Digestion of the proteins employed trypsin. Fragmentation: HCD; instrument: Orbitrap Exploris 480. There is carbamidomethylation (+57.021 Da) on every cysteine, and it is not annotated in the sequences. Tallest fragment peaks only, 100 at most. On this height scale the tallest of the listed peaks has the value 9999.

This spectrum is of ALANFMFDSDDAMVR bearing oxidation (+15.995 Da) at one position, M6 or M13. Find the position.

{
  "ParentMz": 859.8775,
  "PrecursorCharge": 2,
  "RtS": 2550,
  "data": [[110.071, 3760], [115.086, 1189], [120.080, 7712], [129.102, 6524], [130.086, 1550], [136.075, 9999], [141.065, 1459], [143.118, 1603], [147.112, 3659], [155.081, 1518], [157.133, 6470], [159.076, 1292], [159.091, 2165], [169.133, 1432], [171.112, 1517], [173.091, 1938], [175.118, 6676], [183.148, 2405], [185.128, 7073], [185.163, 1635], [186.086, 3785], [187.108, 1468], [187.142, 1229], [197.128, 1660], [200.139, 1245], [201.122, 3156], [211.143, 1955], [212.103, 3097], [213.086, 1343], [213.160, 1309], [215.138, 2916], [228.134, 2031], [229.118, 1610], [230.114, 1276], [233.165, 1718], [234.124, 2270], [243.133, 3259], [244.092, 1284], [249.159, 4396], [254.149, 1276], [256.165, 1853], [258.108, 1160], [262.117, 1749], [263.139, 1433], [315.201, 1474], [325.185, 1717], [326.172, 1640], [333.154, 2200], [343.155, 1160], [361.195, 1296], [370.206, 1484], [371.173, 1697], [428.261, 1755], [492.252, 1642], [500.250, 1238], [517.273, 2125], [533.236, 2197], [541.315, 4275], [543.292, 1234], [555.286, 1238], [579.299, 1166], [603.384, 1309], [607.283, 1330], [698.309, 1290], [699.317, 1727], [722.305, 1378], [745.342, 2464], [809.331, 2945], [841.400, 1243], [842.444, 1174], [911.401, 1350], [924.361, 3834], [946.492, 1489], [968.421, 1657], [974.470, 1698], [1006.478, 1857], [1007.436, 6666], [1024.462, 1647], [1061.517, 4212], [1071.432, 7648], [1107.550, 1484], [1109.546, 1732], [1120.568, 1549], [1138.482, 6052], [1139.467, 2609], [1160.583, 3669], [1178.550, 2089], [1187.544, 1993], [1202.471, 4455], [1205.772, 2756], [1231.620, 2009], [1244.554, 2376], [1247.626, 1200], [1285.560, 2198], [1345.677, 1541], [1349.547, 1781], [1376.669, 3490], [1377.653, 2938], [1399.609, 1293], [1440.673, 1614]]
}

Site: M13. Peptide: ALANFMFDSDDAM(ox)VR. y7 at 809.331, y8 at 924.361 and y9 at 1071.432 will fit M13 but will not fit M6.

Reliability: 0.99
Marked peaks: [(120.080, "immonium F"), (157.133, "a2"), (175.118, "y1"), (185.128, "b2"), (256.165, "b3"), (333.154, "internal ANF"), (370.206, "b4"), (428.261, "y4-CH4SO"), (492.252, "y4"), (500.250, "b5-NH3"), (517.273, "b5"), (607.283, "y5"), (722.305, "y6"), (745.342, "y7-CH4SO"), (809.331, "y7"), (924.361, "y8"), (1007.436, "y9-CH4SO"), (1071.432, "y9"), (1138.482, "y10-CH4SO"), (1202.471, "y10"), (1349.547, "y11")]